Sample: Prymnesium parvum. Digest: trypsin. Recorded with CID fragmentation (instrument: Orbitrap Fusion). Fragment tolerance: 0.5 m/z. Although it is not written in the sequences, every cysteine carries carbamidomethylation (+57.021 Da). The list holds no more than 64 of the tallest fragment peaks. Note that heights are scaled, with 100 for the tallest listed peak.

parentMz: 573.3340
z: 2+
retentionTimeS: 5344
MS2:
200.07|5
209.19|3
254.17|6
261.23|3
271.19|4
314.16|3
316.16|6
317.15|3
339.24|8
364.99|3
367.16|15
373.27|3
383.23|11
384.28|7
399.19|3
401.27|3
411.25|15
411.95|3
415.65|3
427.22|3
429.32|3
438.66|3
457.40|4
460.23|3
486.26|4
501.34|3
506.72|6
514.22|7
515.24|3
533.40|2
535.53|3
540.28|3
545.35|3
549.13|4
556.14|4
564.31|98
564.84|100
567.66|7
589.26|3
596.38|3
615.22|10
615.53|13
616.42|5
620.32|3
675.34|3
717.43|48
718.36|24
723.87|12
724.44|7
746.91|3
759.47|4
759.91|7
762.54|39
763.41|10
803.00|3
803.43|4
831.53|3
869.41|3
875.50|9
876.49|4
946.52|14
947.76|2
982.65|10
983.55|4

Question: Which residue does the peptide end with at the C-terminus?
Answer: K (lysine).

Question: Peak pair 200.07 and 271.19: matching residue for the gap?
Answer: The peaks are 71.12 apart, matching alanine (A) with residue mass 71.04.

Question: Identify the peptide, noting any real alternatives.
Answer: QAALFNQLLK - 0.99

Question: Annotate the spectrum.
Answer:
373.27,y3
501.34,y4
615.53,y5
762.54,y6
875.50,y7
946.52,y8
200.07,b2
271.19,b3
254.17,b3-NH3
367.16,b4-NH3
514.22,b5-NH3
869.41,b8-NH3
982.65,b9-NH3
564.31,parent-H2O^2+
515.24,b5-NH3 isotope
616.42,y5 isotope
763.41,y6 isotope
876.49,y7 isotope
983.55,b9-NH3 isotope